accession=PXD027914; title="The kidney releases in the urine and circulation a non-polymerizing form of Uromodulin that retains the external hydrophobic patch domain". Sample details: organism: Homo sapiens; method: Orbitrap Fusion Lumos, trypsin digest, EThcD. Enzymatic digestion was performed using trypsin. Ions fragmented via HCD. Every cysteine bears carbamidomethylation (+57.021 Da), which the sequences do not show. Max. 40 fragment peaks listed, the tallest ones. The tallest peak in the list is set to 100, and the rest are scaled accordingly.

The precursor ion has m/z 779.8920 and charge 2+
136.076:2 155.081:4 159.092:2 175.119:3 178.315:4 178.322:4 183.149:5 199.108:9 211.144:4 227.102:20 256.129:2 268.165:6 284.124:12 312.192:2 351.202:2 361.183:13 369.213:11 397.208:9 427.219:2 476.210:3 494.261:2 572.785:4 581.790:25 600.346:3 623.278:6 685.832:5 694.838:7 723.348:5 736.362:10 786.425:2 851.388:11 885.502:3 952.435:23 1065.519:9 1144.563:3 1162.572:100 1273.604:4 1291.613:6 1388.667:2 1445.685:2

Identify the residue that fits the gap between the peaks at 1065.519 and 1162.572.
That is a gap of 97.053, so it matches proline (P) (residue mass 97.053).

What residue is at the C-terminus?
R (arginine).

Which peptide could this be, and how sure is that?
LGPEPLTDLFDGER
Certainty: 99%
Competing matches: n/a

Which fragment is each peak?
* 175.119 = y1
* 361.183 = y3
* 476.210 = y4
* 623.278 = y5
* 736.362 = y6
* 851.388 = y7
* 952.435 = y8
* 1065.519 = y9
* 1162.572 = y10
* 581.790 = y10^2
* 1291.613 = y11
* 1388.667 = y12
* 694.838 = y12^2
* 1445.685 = y13
* 723.348 = y13^2
* 268.165 = b3
* 397.208 = b4
* 494.261 = b5
* 1144.563 = y10-H2O
* 572.785 = y10-H2O^2
* 1273.604 = y11-H2O
* 685.832 = y12-H2O^2
* 369.213 = a4
* 155.081 = GP internal
* 183.149 = PL-CO internal
* 199.108 = PE-CO internal
* 211.144 = PL internal
* 227.102 = PE internal
* 284.124 = GPE internal
* 312.192 = PLT internal
* 427.219 = PLTD internal

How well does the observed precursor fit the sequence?
The error is +1.3 ppm relative to the theoretical m/z of 779.8910.

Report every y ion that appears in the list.
y1, y3, y4, y5, y6, y7, y8, y9, y10, y11, y12 and y13.

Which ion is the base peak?
The signal at m/z 1162.572 corresponds to y10, namely the last 10 residues (PLTDLFDGER), charge 1+.

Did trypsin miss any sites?
No missed cleavages.